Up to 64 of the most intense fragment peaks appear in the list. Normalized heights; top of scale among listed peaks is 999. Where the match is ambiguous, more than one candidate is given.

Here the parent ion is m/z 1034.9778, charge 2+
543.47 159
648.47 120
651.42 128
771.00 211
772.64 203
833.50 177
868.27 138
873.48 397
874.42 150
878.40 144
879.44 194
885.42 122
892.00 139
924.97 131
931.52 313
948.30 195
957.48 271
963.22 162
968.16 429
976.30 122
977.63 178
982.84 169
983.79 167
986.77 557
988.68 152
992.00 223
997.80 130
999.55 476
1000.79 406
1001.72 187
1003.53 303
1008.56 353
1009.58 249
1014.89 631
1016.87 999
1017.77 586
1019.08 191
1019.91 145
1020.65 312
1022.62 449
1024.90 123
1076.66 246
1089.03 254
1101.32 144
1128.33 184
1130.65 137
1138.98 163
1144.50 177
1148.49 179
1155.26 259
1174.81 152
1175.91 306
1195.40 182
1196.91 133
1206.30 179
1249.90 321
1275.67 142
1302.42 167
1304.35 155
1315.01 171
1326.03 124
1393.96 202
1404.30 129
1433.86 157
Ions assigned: y5 at 543.47, y8 at 772.64, y9 at 873.48, y9 isotope at 874.42, b7-NH3 at 878.40, y10 at 986.77, y12 at 1174.81, b10 at 1196.91
ID: EFNENNFSTITGGDGPLEK
Probability correct: 90%
Modifications: none; Formula: C89H133N23O34; Mass error: +1.2 ppm; Bonds covered: 5 of 18; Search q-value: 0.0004

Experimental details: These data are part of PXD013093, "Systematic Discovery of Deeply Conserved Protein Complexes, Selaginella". Taxonomy: Selaginella moellendorffii. Recorded for this sample: run type: fraction series; material: green tissue; extract: native protein extract, size exclusion chromatography; fraction: SEC fraction 03. Proteolysis: trypsin. Instrument of acquisition: Orbitrap Fusion Lumos. Fragments were measured at unit resolution, so match them within 0.5 m/z.